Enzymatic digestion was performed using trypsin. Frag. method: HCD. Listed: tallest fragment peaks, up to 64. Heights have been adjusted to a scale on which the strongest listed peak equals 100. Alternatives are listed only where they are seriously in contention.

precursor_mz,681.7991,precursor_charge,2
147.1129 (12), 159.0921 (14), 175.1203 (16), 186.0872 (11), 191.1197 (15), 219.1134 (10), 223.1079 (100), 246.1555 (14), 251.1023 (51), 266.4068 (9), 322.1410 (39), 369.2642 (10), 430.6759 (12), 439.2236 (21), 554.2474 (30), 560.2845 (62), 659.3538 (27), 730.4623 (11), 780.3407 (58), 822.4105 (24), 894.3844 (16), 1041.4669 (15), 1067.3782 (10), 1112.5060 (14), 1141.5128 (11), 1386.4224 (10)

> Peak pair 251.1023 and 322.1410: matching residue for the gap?
The gap is 71.0387, which matches alanine (A), residue mass 71.0371.

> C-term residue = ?
That is lysine (K).

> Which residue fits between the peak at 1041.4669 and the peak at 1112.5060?
Spacing 71.0391 -> alanine (A), residue mass 71.0371.

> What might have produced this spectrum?
SYAFNPEN[+0.9840]YEK
Confidence in the match: 99%

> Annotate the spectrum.
147.11 (y1+), 191.12 (int. AF-CO), 219.11 (int. AF), 223.11 (a2+), 251.10 (b2+), 322.14 (b3+), 439.22 (y3+), 554.25 (y4+), 780.34 (y6+), 894.38 (y7+), 1041.47 (y8+), 1112.51 (y9+)

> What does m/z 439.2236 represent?
m/z 439.2236 is due to y3+, that is, the last 3 residues (YEK), charge 1+.

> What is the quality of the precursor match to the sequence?
Calculated m/z 681.7961 implies an error of +4.5 ppm.

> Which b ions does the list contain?
b2 and b3.